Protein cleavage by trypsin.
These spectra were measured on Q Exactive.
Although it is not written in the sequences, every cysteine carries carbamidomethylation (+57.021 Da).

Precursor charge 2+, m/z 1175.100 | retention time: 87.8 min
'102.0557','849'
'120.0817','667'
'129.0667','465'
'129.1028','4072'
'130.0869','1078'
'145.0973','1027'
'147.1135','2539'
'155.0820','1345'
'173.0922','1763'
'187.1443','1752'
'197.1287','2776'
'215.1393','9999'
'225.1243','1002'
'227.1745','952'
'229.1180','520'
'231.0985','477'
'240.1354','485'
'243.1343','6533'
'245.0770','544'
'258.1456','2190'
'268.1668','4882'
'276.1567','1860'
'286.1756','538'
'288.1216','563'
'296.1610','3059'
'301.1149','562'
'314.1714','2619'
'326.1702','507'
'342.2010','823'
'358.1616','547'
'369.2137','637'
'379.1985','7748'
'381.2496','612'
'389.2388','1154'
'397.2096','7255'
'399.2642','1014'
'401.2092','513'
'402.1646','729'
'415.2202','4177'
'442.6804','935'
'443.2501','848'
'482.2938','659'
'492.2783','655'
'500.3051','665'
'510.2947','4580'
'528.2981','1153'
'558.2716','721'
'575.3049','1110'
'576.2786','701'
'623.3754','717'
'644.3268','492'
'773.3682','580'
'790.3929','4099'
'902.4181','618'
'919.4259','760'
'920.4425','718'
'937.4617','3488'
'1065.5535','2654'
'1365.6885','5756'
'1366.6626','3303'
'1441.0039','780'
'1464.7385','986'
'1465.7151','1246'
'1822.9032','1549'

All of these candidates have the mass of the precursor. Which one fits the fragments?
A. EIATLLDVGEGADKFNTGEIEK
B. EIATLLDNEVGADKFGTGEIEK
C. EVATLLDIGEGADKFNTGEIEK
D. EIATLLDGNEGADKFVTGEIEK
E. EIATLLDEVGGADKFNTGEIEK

E, that is, EIATLLDEVGGADKFNTGEIEK. b and y ions matched to peaks: 11 for A, 8 for B, 9 for C, 8 for D and 13 for E.

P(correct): 99%
Assigned peaks:
102.06,a1
120.08,imm F
129.07,internal-GA
129.10,y1-H2O
130.09,y1-NH3
145.10,internal-AT-CO
147.11,y1
155.08,internal-AT-H2O
173.09,internal-AT
215.14,a2
225.12,b2-H2O
227.17,internal-LL
229.12,internal-LD
243.13,b2
245.08,internal-DE
258.15,y2-H2O
276.16,y2
286.18,a3
288.12,internal-TGE
296.16,b3-H2O
301.11,internal-GGAD
314.17,b3
342.20,internal-LLD
358.16,internal-LDE
389.24,y3
397.21,b4-H2O
402.16,internal-NTGE
415.22,b4
443.25,internal-TLLD
500.31,a5
510.29,b5-H2O
528.30,b5
558.27,y5-NH3
575.30,y5
623.38,b6-H2O
773.37,y7-NH3
790.39,y7
920.44,y8-NH3
937.46,y8
1065.55,y9
1365.69,y13
1464.74,y14